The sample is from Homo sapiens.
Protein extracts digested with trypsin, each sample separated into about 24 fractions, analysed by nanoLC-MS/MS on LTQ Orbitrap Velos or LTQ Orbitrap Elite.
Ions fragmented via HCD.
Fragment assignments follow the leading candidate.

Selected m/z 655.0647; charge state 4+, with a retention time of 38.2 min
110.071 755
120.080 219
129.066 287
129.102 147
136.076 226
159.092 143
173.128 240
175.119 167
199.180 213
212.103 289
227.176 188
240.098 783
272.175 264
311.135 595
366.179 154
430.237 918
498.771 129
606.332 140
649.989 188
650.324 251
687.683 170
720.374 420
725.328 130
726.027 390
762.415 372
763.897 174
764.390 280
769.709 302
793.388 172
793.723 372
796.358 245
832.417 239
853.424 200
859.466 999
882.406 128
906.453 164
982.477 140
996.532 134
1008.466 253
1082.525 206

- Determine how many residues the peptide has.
  A total of 22 residues.

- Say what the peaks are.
  immonium H = 110.07, immonium F = 120.08, y1 = 175.12, a2 = 212.10, b2 = 240.10, b3 = 311.14, int DIH = 366.18, y7²⁺ = 430.24, y8²⁺ = 498.77, y16³⁺ = 649.99, y16³⁺ iso1 = 650.32, y17³⁺ = 687.68, y12²⁺ = 720.37, y18³⁺ = 726.03, y6 = 762.42, y13²⁺ = 763.90, y19³⁺ = 769.71, y20³⁺ = 793.39, y20³⁺ iso1 = 793.72, y14²⁺ = 832.42, y7 = 859.47, y8 = 996.53

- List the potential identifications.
  [Gln->pyro-Glu]-QQAMDIHFHSPAFQHPPTEFIR
Match probability: 0.99